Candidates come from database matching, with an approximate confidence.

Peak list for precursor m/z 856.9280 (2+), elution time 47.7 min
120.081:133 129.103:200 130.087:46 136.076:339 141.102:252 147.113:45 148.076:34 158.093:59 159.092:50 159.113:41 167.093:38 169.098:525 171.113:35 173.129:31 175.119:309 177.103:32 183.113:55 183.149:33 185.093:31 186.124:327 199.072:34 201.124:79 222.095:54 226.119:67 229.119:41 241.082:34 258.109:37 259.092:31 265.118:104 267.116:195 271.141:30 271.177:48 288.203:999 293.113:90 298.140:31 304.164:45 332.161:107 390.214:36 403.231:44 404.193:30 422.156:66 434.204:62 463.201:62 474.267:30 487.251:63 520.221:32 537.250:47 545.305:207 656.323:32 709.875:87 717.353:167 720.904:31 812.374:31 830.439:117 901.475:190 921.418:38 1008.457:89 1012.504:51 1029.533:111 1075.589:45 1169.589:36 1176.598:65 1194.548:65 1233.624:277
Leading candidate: MYK[+57.0215]GFQALGDAADIR [60%] or [+57.0215]-MYKGFQALGDAADIR [25%]
Localization is not certain.
Neutral mass: 1711.841 Da
What each peak is (first sequence): imm F 120.081 | imm Y 136.076 | y1-NH3 158.093 | int(LG) 171.113 | y1 175.119 | int(DI-CO) 201.124 | int(DI) 229.119 | int(DAA) 258.109 | a2 267.116 | y2-NH3 271.177 | y2 288.203 | int(K[+57.0215]GF) 390.214 | y3 403.231 | int(GFQA) 404.193 | b3-NH3 463.201 | y4 474.267 | b4-NH3 520.221 | b4 537.250 | y5 545.305 | y13 2+ 709.875 | y7 717.353 | b6 812.374 | y8 830.439 | y9 901.475 | y10-NH3 1012.504 | y10 1029.533 | y11 1176.598 | y12 1233.624

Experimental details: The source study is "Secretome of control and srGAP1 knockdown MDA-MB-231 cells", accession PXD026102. The sample originates from Homo sapiens. Conditions of this sample: strain: MDA-MB-231; material: conditioned medium (secretome); health: breast cancer; time: 48 h conditioning. Proteins were cut into peptides with trypsin. Data were collected on Q Exactive HF.